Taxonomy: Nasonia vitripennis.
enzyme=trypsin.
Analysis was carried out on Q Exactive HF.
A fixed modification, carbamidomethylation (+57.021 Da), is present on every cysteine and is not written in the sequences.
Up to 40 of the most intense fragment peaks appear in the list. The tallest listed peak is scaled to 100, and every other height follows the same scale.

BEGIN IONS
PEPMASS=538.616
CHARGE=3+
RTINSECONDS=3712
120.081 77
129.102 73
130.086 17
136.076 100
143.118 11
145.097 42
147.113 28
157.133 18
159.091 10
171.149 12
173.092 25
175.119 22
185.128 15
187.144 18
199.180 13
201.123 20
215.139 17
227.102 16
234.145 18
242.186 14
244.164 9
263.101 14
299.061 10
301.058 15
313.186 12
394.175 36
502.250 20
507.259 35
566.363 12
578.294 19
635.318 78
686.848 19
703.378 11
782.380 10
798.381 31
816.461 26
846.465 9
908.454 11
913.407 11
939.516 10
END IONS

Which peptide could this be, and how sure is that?
LKLAQFDYGALCSK (0.99)

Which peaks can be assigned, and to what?
120.081 is Imm-F; 129.102 is y1-H2O; 130.086 is y1-NH3; 136.076 is Imm-Y; 147.113 is y1; 157.133 is int. LA-CO; 185.128 is int. LA; 234.145 is y2; 242.186 is b2; 263.101 is int. FD; 313.186 is int. LAQ; 394.175 is y3; 507.259 is y4; 578.294 is y5; 635.318 is y6; 798.381 is y7; 816.461 is b7; 913.407 is y8

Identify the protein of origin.
AAA+ ATPase domain-containing protein (100121271, A0A7M7G5H3), residues 507 to 520.

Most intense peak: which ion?
m/z 136.076 is identified as Imm-Y, representing the immonium ion of tyrosine.